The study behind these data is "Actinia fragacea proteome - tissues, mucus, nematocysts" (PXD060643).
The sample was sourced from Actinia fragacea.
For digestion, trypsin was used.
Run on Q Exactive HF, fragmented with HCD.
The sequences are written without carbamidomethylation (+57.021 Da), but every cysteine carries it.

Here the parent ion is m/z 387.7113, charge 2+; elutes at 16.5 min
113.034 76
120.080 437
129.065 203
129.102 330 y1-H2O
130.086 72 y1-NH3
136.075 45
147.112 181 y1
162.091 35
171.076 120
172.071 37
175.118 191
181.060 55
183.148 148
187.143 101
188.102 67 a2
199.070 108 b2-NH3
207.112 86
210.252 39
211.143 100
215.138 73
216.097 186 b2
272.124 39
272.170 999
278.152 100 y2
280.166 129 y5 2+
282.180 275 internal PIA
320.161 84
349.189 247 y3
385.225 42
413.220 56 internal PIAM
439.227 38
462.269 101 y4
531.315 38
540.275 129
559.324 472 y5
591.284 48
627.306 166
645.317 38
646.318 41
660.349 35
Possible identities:
1) TNPIAMK (prob. 0.95)
Modified residues: none | Calculated mass: 773.4106 Da | Mass error: -3.2 ppm | Intensity explained: 40% | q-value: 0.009 | Protein match: phosphoenolpyruvate carboxykinase (GTP) (LOC116303070, A0A6P8IMW7) | Protein positions: 366-372 | Measured neutral mass: 773.408 Da | Residues whose order the peaks leave open: T1-N2